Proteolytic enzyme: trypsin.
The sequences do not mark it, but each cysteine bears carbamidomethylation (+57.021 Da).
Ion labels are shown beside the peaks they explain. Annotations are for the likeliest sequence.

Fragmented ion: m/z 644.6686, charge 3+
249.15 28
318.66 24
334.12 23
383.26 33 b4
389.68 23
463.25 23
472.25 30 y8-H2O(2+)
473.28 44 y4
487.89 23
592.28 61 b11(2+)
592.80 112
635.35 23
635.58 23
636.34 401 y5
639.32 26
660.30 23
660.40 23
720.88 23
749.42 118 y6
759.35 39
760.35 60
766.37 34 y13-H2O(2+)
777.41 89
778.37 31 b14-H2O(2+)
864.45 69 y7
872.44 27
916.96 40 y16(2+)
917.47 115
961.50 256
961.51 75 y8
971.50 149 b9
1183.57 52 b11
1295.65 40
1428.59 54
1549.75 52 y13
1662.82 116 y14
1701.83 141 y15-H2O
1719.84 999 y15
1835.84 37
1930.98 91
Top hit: VIGLDKESEPDIYNAIR 99%
PTMs: none
Chemical formula: C85H138N22O29
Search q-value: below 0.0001
Observed mass: 1930.984 Da
Residues the ladder does not order: D5-E9, N14-R17